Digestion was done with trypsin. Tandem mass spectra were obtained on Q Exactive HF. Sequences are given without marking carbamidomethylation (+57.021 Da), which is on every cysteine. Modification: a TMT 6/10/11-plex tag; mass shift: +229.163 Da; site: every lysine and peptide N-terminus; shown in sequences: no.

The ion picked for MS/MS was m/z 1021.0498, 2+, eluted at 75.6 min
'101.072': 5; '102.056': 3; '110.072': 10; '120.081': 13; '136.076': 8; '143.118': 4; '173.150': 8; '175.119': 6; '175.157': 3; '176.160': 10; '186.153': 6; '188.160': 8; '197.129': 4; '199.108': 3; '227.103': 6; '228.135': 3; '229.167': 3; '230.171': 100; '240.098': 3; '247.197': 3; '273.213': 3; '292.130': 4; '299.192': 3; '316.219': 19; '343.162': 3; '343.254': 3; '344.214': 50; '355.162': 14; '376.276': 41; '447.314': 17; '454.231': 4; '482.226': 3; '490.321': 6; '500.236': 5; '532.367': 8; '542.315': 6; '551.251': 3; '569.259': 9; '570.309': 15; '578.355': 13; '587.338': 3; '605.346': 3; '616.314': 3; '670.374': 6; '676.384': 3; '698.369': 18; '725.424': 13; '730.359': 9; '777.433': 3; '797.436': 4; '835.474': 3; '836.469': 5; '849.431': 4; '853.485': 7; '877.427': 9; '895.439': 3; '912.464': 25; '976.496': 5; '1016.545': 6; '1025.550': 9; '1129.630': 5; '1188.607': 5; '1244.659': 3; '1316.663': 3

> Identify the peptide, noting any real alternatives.
NPEQVDLYQFMAK (very high)

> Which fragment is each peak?
101.072 immonium Q; 102.056 immonium E; 120.081 immonium F; 136.076 immonium Y; 199.108 int. PE-CO; 227.103 int. PE; 228.135 int. QV; 230.171 whole tag; 292.130 int. YQ; 316.219 a(1); 343.162 int. QVD; 344.214 b(1); 355.162 int. PEQ; 376.276 y(1); 447.314 y(2); 454.231 int. PEQV; 542.315 a(3); 569.259 int. PEQVD; 570.309 b(3); 578.355 y(3); 670.374 a(4); 698.369 b(4); 725.424 y(4); 797.436 b(5); 853.485 y(5); 895.439 b(6)-NH3; 912.464 b(6); 1016.545 y(6); 1025.550 b(7); 1129.630 y(7); 1188.607 b(8); 1244.659 y(8); 1316.663 b(9)

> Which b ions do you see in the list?
b1, b3, b4, b5, b6, b7, b8 and b9.

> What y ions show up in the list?
y1, y2, y3, y4, y5, y6, y7 and y8.